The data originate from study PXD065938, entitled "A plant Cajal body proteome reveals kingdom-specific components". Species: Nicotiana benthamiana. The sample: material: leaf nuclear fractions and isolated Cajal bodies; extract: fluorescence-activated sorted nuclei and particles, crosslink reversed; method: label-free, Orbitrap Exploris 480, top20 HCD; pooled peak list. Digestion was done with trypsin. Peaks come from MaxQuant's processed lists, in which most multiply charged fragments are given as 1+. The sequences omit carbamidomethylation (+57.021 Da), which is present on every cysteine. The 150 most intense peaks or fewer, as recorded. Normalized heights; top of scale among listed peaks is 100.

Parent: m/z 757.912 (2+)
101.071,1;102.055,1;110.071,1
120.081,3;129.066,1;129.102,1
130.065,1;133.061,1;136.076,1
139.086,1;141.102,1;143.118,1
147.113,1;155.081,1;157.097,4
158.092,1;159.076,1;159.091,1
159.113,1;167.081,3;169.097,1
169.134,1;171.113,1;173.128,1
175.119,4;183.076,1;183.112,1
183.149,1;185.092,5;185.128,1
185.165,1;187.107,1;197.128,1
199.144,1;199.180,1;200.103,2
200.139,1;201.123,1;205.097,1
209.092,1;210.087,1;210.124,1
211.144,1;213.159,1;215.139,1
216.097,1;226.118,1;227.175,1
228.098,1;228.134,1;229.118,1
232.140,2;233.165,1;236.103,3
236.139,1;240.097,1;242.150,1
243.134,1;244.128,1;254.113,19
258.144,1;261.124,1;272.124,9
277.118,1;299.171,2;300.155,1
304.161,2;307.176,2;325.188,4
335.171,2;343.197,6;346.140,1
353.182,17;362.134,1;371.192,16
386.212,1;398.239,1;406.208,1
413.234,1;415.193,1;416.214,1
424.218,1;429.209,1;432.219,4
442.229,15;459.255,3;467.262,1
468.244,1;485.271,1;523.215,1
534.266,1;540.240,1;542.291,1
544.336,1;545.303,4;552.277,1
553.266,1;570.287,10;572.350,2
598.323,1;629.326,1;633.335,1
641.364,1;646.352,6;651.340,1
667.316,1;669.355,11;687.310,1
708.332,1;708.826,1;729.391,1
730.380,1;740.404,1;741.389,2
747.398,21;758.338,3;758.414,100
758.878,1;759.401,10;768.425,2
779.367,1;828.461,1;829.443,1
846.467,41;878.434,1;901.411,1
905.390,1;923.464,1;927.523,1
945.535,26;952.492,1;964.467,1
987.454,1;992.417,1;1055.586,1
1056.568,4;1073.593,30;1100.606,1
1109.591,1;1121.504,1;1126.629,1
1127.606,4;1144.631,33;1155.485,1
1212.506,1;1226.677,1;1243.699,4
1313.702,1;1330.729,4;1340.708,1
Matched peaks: 175.119: y1 | 304.161: y2 | 432.219: y3 | 545.303: y4 | 646.352: y5 | 747.398: y6 | 846.467: y7 | 945.535: y8 | 1073.593: y9 | 1144.631: y10 | 1243.699: y11 | 1330.729: y12 | 185.092: b2 | 272.124: b3 | 371.192: b4 | 442.229: b5 | 570.287: b6 | 669.355: b7 | 768.425: b8 | 1340.708: b13 | 158.092: y1-NH3 | 415.193: y3-NH3 | 629.326: y5-NH3 | 729.391: y6-H2O | 828.461: y7-H2O | 829.443: y7-NH3 | 927.523: y8-H2O | 1055.586: y9-H2O | 1056.568: y9-NH3 | 1126.629: y10-H2O | 1127.606: y10-NH3 | 1226.677: y11-NH3 | 1313.702: y12-NH3 | 167.081: b2-H2O | 254.113: b3-H2O | 353.182: b4-H2O | 424.218: b5-H2O | 552.277: b6-H2O | 553.266: b6-NH3 | 651.340: b7-H2O | 157.097: a2 | 244.128: a3 | 343.197: a4 | 542.291: a6 | 641.364: a7 | 143.118: int VA-CO | 159.113: int SV-CO | 169.097: int SV-H2O | 171.113: int VA | 173.128: int VT-CO | 183.112: int VT-H2O | 187.107: int SV | 197.128: int TL-H2O | 199.144: int VV | 200.103: int AQ | 200.139: int QV-CO | 201.123: int VT | 215.139: int TL | 228.134: int QV | 242.150: int LQ | 258.144: int SVA | 299.171: int VAQ | 398.239: int VAQV | 101.071: imm(Q) | 102.055: imm(E)
Call: (+26.02)-ASSVAQVVTTLQER (highly likely)
Modified residues: an acetaldehyde adduct on the N-terminus